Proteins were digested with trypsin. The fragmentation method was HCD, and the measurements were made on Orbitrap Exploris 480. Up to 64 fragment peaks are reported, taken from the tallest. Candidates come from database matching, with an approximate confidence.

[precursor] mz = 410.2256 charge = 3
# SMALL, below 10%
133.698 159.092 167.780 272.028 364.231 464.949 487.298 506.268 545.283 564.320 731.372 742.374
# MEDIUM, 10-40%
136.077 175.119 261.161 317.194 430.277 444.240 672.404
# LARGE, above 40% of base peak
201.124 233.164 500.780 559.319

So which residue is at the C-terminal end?
That is arginine (R).

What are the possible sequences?
DLLREDLAQR
Chance of being right: 99%
Other contenders: none in contention

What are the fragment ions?
500.780 [y8++], 201.124 [a2], 175.119 [y1], 444.240 [y7++], 742.374 [b6], 731.372 [y6], 487.298 [y4]
Apparently also in the isolation window: FIEIAAR (2+), giving 261.161 [b2], 317.194 [y3], 430.277 [y4], 559.319 [y5], 672.404 [y6]